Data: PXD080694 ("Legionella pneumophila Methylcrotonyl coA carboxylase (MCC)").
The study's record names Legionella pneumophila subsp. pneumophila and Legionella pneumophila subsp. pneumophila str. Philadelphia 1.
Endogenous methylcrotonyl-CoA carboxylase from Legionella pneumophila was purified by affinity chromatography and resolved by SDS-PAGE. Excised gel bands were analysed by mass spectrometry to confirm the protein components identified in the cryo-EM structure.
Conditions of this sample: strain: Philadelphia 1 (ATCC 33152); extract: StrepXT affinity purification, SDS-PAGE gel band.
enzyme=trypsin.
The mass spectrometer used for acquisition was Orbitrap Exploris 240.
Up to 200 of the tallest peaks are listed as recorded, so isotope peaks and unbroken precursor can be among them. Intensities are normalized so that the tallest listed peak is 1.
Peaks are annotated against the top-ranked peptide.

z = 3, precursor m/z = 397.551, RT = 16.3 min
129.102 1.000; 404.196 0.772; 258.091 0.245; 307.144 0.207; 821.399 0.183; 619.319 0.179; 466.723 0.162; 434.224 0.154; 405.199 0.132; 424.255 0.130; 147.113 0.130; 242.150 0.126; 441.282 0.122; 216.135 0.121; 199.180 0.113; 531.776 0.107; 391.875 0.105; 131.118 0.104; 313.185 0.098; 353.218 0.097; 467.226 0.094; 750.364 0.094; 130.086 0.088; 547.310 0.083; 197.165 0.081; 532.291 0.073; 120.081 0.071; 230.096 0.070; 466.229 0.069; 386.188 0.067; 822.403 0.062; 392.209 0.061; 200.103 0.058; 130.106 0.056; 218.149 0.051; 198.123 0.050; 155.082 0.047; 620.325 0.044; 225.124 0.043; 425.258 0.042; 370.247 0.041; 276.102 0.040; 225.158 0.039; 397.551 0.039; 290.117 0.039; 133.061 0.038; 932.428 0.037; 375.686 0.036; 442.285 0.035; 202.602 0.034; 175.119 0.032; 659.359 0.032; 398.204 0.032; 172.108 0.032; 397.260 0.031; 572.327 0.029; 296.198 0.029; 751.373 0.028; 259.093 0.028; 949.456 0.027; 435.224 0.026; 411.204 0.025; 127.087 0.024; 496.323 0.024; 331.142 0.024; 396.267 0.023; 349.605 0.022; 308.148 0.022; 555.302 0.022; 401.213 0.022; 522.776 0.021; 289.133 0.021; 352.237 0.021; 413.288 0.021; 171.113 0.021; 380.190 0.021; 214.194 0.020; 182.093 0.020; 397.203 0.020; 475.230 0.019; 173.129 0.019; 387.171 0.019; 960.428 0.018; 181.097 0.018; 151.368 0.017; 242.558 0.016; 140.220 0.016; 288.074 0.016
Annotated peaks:
147.113	y1+
307.144	y2+
404.196	y3+
202.602	y3++
532.291	y4+
619.319	y5+
750.364	y6+
375.686	y6++
821.399	y7+
411.204	y7++
949.456	y8+
475.230	y8++
531.776	y9++
370.247	b3+
441.282	b4+
572.327	b5+
659.359	b6+
522.776	b9++
129.102	y1-H2O+
130.086	y1-NH3+
289.133	y2-H2O+
290.117	y2-NH3+
386.188	y3-H2O+
387.171	y3-NH3+
932.428	y8-NH3+
466.229	y8-H2O++
466.723	y8-NH3++
225.158	b2-NH3+
352.237	b3-H2O+
353.218	b3-NH3+
424.255	b4-NH3+
555.302	b5-NH3+
214.194	a2+
413.288	a4+
391.875	p-NH3+++
397.551	p+++
172.108	internal QA-CO
198.123	internal SK-H2O
200.103	internal QA
216.135	internal SK
230.096	internal PC(cam)-CO
242.150	internal LQ
258.091	internal PC(cam)
313.185	internal LQA
331.142	internal QAM
130.106	y1-H2O+ M+1
259.093	internal PC(cam) M+1
308.148	y2+ M+1
392.209	p-NH3+++ M+1
405.199	y3+ M+1
425.258	b4-NH3+ M+1
442.285	b4+ M+1
467.226	y8-NH3++ M+1
620.325	y5+ M+1
751.373	y6+ M+1
822.403	y7+ M+1
Peptide call: KLQAMSKPC(cam)K, probability 99%
PTMs: carbamidomethylation on C9; Chemical formula: C50H91N15O14S2; Matched intensity: 81%; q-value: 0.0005; Protein: Chaperonin GroEL (groEL, Q5ZXP3); Protein positions: 129-138; Species: Legionella pneumophila; Precursor neutral mass: 1189.631 Da; Order not fixed by the main ion series: none